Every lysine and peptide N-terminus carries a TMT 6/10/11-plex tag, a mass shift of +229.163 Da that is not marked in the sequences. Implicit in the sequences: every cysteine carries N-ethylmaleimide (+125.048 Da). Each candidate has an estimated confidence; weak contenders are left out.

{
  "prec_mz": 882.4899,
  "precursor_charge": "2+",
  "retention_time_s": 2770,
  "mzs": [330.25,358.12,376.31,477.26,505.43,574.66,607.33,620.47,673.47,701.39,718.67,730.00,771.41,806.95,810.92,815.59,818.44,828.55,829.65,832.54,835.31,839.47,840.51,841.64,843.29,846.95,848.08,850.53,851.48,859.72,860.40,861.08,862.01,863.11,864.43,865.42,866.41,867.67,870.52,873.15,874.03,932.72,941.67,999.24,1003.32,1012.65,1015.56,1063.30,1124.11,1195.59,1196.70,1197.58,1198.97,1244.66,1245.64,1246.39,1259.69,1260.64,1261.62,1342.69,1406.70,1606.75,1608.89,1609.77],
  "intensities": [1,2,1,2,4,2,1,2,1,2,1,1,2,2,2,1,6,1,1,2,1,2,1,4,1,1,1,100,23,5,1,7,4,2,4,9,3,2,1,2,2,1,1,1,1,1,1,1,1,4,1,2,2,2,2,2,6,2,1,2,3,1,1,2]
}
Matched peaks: 1259.69 -> y11, 1406.70 -> y12 +F, 358.12 -> b1 +Q, 505.43 -> b2 +F, 1260.64 -> y11 iso1
Best match: QFPVM[Oxidation]TQAISQIR
Assignment confidence: 90%
Elemental formula: C75[13C]4H131N20[15N]O22S; Cleavages seen: 2 of 12; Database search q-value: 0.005; Source protein: Acyl-CoA dehydrogenase family member 10 (Acad10, Q8K370); Residues: 134-146; Order not shown by the fragments: P3-R13

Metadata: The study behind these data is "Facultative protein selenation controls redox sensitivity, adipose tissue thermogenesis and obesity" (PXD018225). The sample was taken from Mus musculus. The peptides come from proteins digested with trypsin. The instrument was LTQ Orbitrap Velos, and the fragmentation method was CID. The fragment scans are low resolution (about ±0.5 m/z).